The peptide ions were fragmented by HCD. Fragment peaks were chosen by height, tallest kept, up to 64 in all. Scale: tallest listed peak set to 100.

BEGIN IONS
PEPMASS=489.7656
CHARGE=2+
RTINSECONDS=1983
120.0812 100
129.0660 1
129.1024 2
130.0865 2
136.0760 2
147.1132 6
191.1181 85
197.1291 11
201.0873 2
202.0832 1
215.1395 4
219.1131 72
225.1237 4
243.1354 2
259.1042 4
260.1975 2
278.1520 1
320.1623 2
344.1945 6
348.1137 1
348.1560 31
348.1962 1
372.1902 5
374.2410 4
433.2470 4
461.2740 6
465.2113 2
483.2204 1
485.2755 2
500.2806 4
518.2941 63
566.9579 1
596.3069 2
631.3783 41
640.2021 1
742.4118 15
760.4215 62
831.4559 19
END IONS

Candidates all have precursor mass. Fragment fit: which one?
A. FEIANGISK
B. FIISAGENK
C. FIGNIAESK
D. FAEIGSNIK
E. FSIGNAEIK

FAEIGSNIK, labeled D. Matched b and y ions per candidate: 3 for A, 4 for B, 2 for C, 10 for D and 4 for E.

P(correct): 99%
Ions assigned: F immonium = 120.08; y(1)-H2O = 129.10; y(1)-NH3 = 130.09; y(1) = 147.11; a(2) = 191.12; internal-AE = 201.09; internal-SN = 202.08; internal-EI-CO = 215.14; b(2) = 219.11; internal-EI-H2O = 225.12; internal-EI = 243.14; internal-GSN = 259.10; y(2) = 260.20; a(3) = 320.16; b(3) = 348.16; internal-IGSN = 372.19; y(3) = 374.24; y(4) = 461.27; y(5)-H2O = 500.28; y(5) = 518.29; y(6) = 631.38; y(7)-H2O = 742.41; y(7) = 760.42; y(8) = 831.46